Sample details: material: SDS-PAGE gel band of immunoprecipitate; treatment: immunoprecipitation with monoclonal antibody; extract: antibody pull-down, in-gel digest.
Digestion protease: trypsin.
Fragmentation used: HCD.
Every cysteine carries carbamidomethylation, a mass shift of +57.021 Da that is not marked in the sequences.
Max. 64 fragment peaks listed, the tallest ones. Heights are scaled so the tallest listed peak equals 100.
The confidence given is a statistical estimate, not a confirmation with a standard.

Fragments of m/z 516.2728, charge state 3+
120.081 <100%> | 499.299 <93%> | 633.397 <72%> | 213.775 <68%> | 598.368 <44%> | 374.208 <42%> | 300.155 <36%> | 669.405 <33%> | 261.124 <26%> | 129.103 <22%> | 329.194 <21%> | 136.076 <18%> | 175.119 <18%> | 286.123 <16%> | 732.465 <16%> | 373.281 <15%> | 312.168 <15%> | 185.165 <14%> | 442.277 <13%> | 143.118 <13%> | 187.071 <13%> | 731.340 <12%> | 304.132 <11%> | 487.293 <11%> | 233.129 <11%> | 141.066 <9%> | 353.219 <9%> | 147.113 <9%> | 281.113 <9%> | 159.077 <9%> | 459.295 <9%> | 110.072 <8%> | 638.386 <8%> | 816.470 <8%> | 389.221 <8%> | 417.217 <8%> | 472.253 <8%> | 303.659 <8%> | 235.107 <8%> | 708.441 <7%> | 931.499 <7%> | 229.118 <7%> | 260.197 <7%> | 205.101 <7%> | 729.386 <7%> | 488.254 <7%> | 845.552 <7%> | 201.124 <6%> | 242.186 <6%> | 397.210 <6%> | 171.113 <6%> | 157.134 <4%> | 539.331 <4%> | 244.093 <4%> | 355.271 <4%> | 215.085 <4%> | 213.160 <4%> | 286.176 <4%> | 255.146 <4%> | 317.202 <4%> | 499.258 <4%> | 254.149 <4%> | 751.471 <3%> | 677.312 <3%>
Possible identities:
1. MTALAQDFAVGLGPR (very strong)
Mods: none
Chemical formula: C68H111N19O20S
Intensity explained: 46%
Cleavages seen: 11 of 14
Source protein: Carnitine O-palmitoyltransferase 1, liver isoform (CPT1A, P50416)
Peaks accounted for:
immonium F: 120.081
int. AV-28: 143.118
int. AV: 171.113
y1: 175.119
a2: 205.101
b2-18: 215.085
int. QD: 244.093
y2-17: 255.146
b3-18: 286.123
int. TAL: 286.176
b3: 304.132
y3-17: 312.168
y3: 329.194
a4: 389.221
b4: 417.217
y4: 442.277
b5: 488.254
y5: 499.299
y6: 598.368
y7: 669.405
b7: 731.340
y8: 816.470
y9: 931.499